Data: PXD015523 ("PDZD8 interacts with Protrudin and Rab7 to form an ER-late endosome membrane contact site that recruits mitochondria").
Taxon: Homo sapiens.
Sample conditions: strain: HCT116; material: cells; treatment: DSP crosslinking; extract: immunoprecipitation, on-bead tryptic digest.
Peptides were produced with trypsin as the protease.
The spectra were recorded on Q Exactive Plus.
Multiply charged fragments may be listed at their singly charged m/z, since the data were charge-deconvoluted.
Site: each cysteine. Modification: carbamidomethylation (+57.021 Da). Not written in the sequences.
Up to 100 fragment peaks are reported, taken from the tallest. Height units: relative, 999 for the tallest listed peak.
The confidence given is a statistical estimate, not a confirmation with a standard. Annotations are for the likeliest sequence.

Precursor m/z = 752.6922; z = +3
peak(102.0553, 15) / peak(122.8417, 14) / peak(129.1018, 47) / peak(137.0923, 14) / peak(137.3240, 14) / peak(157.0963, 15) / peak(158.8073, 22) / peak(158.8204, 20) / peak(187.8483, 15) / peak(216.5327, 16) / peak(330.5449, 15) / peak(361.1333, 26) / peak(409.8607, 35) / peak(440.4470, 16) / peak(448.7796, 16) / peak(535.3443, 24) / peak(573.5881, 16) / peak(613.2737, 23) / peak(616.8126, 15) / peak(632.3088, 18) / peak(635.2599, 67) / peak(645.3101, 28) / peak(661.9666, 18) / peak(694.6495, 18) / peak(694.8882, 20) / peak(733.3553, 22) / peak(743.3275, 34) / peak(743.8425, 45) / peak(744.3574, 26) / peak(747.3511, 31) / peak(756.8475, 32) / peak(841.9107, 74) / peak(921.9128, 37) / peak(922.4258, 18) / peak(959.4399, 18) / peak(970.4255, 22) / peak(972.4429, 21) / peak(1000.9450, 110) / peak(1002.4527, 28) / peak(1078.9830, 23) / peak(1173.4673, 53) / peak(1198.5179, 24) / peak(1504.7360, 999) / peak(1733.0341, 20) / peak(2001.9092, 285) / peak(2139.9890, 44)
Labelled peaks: 970.4255 y8+, 1198.5179 y10+ +PM, 756.8475 y13++ +ADK, 841.9107 y15++ +GI, 921.9128 y16++ +C, 972.4429 y17++ +T, 1000.9450 y18++ +G, 1078.9830 y20++ +GV, 157.0963 b2+ +VG, 744.3574 b8+, 2139.9890 y20-NH3+, 613.2737 b7-H2O+, 129.1018 a2+
Best candidate: VGVGTCGIADKPMTQYQDTSK
Confidence in the match: very likely
Modifications: only the fixed ones
Calculated mass: 2255.0562 Da
Mass error: -0.6 ppm
Bonds covered: 9 of 20
Source protein: Survival of motor neuron-related-splicing factor 30 (SMNDC1, O75940)
Residues: 209-229
Protein's organism: Homo sapiens
Observed mass: 2255.055 Da
Order not fixed by the main ion series: G7-I8, A9-K11, P12-M13, T14-K21